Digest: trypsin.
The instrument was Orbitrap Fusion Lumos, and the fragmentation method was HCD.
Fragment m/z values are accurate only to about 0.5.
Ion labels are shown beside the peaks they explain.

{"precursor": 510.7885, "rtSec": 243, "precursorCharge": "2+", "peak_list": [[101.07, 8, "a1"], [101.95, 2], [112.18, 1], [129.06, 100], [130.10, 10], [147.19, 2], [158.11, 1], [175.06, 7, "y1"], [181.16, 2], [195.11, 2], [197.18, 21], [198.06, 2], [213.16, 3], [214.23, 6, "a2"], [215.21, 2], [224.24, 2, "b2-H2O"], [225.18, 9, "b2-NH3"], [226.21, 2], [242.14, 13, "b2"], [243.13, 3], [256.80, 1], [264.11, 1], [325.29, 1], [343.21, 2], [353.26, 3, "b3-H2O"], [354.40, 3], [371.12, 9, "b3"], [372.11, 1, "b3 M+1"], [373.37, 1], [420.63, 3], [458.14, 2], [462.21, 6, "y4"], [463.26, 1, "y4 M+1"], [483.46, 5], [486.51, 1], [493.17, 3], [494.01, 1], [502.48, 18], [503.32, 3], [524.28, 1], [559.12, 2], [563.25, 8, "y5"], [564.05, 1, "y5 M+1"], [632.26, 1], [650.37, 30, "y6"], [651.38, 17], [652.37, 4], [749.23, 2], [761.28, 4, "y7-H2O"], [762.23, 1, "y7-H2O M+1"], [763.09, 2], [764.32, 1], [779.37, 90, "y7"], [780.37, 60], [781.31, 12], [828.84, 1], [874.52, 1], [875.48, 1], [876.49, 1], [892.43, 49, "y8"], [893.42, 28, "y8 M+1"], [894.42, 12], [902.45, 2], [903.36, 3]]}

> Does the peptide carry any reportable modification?
No, there is none to report.

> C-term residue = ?
Residue: arginine (R).

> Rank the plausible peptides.
KIESTSSLR
Confidence in the match: 99%
Not ruled out: none

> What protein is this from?
Titin (TTN, Q8WZ42), residues 5418 to 5426.

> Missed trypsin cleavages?
No cut occurred after K1, so the count is 1.

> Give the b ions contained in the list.
b2 and b3.

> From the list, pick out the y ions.
y1, y4, y5, y6, y7 and y8.